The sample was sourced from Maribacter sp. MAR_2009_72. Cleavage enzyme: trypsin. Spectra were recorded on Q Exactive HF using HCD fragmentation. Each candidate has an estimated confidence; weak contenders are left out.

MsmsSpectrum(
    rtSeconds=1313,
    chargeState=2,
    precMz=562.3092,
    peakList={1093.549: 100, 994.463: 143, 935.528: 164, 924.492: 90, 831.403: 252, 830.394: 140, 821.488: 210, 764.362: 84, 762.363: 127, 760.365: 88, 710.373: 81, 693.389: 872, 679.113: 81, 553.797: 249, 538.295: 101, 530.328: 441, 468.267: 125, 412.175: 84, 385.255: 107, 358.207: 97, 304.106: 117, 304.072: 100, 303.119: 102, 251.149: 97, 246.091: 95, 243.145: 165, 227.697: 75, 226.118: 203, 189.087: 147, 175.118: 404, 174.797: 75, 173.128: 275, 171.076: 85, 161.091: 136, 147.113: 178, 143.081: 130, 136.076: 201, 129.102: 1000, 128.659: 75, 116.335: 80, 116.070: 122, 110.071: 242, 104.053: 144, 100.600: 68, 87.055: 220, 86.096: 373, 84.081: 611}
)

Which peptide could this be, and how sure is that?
{"STNKYIIER": "almost certain"}

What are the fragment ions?
mz,ion
175.12,y1
530.33,y4
693.39,y5
821.49,y6
935.53,y7
468.27,y7²⁺
189.09,b2
171.08,b2-H2O
161.09,a2
553.80,precursor-NH3²⁺
84.08,imm(K-NH3)
86.10,imm(L/I)
87.06,imm(N)
136.08,imm(Y)

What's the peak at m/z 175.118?
The peak at m/z 175.118 is assigned to y1, which represents the last residue (R), charge 1+.

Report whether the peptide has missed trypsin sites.
Cleavage was missed after K4, for a total of 1.